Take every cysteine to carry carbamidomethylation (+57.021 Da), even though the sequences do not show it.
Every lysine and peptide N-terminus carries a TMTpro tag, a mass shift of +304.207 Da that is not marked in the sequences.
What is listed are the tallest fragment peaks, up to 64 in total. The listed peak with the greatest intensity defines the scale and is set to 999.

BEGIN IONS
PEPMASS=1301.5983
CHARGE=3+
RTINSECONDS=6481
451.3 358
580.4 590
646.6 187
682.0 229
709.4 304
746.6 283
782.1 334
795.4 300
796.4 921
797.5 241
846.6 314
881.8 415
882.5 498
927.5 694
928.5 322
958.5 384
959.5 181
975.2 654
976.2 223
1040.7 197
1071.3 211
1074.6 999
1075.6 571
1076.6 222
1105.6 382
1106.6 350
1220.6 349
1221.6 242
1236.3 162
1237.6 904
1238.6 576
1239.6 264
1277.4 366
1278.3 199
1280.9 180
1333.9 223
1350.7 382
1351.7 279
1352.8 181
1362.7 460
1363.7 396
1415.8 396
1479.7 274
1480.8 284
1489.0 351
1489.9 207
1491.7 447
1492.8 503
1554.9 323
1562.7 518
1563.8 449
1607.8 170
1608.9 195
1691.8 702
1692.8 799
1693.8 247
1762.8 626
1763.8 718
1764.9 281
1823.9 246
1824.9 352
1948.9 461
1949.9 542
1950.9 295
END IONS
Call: AQQYYFDAAEAEAWMSEQELYM(+15.99)MSEEK
Certainty: probable
Could also be: AQQYYFDAAEAEAWMSEQELYMM(+15.99)SEEK (unlikely)
Calculated monoisotopic mass: 3901.7658 Da; Intensity explained: 80%; Bonds covered: 22 of 26; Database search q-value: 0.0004; Observed mass: 3901.773 Da
Peak assignments for the first candidate:
- 451.3: y1+
- 580.4: y2+
- 709.4: y3+
- 796.4: y4+
- 927.5: y5+
- 1074.6: y6+
- 1237.6: y7+
- 1350.7: y8+
- 1479.7: y9+
- 1607.8: y10+
- 1823.9: y12+
- 1071.3: y14++
- 1554.9: y23++
- 795.4: b4+
- 958.5: b5+
- 1105.6: b6+
- 1220.6: b7+
- 646.6: b8++
- 1362.7: b9+
- 682.0: b9++
- 1491.7: b10+
- 746.6: b10++
- 1562.7: b11+
- 1691.8: b12+
- 1762.8: b13+
- 881.8: b13++
- 1948.9: b14+
- 975.2: b14++
- 1040.7: b15++
- 1277.4: b19++
- 1333.9: b20++
- 1489.0: b22++
- 797.5: y4+ 13C
- 928.5: y5+ 13C
- 959.5: b5+ 13C
- 1075.6: y6+ 13C
- 1221.6: b7+ 13C
- 1238.6: y7+ 13C
- 1351.7: y8+ 13C
- 1363.7: b9+ 13C
- 1492.8: b10+ 13C
- 1563.8: b11+ 13C
- 1608.9: y10+ 13C
- 1692.8: b12+ 13C
- 1763.8: b13+ 13C
- 1949.9: b14+ 13C

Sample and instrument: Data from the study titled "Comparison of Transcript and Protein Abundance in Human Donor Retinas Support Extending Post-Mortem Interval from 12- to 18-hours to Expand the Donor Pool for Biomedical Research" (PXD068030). The sample analysed here came from Homo sapiens. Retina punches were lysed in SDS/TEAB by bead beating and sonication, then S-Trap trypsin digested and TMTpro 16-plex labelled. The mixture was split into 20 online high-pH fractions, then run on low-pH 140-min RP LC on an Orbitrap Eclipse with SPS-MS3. The sample: material: retina (macular punch inferior to fovea); mixed in multiplex: post-mortem interval 12 h and 18 h, 7 donors; fraction: high pH fraction 22% acetonitrile. Cleavage enzyme: trypsin. For these measurements the instrument was Orbitrap Eclipse and fragmentation was done by CID. MS2 resolution: low (0.5 m/z tolerance).